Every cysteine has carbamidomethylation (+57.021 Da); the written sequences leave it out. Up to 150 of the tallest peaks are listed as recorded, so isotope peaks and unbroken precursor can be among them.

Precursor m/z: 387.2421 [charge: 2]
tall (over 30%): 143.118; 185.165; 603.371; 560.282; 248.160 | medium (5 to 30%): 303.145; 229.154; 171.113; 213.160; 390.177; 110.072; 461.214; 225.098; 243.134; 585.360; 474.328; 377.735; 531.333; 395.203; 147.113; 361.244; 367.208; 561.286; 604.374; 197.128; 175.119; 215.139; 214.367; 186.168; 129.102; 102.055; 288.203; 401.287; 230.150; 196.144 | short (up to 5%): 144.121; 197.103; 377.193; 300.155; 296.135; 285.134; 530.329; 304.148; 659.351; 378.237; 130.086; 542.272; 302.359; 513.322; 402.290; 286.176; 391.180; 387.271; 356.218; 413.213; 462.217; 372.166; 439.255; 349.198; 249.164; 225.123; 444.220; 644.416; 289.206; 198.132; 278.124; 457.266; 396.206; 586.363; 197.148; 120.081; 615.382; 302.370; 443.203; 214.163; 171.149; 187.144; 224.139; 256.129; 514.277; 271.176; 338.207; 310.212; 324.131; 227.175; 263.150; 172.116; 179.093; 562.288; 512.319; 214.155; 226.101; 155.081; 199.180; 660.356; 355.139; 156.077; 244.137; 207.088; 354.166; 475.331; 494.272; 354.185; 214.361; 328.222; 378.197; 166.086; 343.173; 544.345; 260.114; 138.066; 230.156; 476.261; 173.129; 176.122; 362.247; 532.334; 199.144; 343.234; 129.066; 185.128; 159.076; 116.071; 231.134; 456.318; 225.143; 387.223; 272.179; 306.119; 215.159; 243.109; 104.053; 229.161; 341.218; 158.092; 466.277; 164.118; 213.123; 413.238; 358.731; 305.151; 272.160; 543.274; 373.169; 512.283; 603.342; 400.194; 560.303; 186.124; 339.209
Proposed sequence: no reliable match
Precursor neutral mass: 772.470 Da

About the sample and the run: Biological source: Legionella pneumophila. The proteins underwent trypsin digestion. The mass spectrometer used was Q Exactive, with HCD as the fragmentation method.